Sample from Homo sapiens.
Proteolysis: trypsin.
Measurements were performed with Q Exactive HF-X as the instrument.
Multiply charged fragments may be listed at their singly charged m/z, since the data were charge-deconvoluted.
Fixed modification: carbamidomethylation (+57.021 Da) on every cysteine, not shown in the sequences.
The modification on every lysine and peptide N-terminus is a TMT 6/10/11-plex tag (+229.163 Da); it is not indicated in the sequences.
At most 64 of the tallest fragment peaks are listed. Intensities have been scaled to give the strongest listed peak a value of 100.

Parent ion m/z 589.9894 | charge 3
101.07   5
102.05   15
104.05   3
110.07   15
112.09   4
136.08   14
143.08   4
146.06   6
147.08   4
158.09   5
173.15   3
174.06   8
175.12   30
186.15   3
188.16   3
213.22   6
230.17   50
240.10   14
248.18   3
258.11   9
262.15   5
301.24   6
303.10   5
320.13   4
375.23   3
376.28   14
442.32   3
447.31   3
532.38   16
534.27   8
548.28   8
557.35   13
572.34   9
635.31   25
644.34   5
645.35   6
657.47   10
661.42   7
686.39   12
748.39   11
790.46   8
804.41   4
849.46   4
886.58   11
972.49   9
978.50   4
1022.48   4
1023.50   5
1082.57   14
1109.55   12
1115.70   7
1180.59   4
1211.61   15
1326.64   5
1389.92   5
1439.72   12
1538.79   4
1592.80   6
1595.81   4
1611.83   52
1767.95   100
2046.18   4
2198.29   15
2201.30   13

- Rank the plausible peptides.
  VLDEYEEEKR (confidence 99%)

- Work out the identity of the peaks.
  102.05 [imm(E)] | 112.09 [imm(R-17)] | 136.08 [imm(Y)] | 158.09 [y1-17] | 175.12 [y1] | 230.17 [intact tag] | 301.24 [a1] | 442.32 [b2] | 532.38 [y2] | 557.35 [b3] | 661.42 [y3] | 686.39 [b4] | 790.46 [y4] | 849.46 [b5] | 978.50 [b6] | 1082.57 [y6] | 1211.61 [y7] | 1326.64 [y8] | 1439.72 [y9] | 1767.95 [p]

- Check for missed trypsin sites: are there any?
  1, located after K9.

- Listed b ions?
  b2, b3, b4, b5 and b6.

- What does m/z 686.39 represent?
  The ion b4 gives the peak at m/z 686.39; it corresponds to the first 4 residues (VLDE), charge 1+.